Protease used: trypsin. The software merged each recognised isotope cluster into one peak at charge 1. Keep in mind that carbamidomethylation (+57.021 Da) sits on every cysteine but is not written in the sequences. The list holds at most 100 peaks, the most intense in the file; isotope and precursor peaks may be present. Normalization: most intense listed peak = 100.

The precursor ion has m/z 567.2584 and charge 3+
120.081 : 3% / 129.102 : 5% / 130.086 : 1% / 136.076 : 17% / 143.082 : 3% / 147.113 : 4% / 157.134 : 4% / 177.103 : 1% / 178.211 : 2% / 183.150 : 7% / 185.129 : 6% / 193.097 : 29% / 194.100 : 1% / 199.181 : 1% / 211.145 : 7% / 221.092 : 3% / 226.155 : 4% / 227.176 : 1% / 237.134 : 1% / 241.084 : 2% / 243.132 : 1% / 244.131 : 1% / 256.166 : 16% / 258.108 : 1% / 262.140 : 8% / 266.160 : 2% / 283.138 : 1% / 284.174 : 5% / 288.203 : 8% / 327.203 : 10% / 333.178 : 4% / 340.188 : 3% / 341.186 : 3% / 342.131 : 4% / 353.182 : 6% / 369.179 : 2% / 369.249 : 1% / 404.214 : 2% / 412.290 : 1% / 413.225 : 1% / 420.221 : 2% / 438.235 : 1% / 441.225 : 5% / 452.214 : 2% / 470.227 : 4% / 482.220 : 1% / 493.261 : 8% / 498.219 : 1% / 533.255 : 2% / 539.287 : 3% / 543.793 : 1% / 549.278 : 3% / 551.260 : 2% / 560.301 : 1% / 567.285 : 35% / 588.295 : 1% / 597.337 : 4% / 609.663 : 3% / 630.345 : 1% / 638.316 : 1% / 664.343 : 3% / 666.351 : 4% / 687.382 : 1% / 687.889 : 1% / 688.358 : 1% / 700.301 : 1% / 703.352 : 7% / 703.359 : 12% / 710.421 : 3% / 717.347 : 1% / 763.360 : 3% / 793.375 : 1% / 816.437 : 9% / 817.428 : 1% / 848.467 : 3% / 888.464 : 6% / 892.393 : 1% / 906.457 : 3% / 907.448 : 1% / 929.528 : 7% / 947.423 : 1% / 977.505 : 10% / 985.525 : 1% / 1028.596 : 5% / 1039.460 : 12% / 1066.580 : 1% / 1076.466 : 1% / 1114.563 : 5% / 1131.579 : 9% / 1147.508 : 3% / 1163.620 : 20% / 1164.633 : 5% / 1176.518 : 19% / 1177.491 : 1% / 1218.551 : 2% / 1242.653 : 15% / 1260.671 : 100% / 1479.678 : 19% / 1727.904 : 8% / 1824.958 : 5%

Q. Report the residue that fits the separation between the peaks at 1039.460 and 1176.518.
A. The two peaks differ by 137.058; this matches histidine (H), residue mass 137.059.

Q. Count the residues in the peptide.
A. The peptide is 15 residues long.

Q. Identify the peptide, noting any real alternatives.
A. GYGFVHFETEEAAN[Deamidated]K (prob. 99%)

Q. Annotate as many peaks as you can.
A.
imm. F	120.081
y1-H2O+	129.102
y1-NH3+	130.086
imm. Y	136.076
y1+	147.113
a2+	193.097
a2+ iso1	194.100
b2+	221.092
y2-H2O+	244.131
int. AAN[Deamidated]	258.108
y2+	262.140
y3+	333.178
y4+	404.214
int. GFVH	441.225
y5+	533.255
y8+	892.393
y9+	1039.460
y10+	1176.518
y13+	1479.678